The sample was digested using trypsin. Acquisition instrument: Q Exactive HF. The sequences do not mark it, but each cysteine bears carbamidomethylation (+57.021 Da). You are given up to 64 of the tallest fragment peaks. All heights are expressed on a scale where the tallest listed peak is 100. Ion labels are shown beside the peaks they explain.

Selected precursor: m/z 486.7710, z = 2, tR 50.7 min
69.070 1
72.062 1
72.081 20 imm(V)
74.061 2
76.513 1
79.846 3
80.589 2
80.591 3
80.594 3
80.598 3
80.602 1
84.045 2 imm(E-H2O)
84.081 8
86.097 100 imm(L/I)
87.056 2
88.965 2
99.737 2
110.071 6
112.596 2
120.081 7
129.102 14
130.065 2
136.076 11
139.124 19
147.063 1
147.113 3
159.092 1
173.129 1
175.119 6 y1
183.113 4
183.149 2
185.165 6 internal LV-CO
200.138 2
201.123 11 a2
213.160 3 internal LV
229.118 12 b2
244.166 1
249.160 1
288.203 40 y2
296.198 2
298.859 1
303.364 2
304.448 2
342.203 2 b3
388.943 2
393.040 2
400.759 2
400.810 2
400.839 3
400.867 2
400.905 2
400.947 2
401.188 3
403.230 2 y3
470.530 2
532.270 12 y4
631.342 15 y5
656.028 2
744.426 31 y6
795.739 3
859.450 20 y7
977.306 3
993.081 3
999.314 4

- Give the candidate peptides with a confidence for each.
  1. IDLVEDIR - 99%

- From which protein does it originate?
  deoxyhypusine synthase (A0A3Q0KH08), residues 270 to 277.

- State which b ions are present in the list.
  b2 and b3.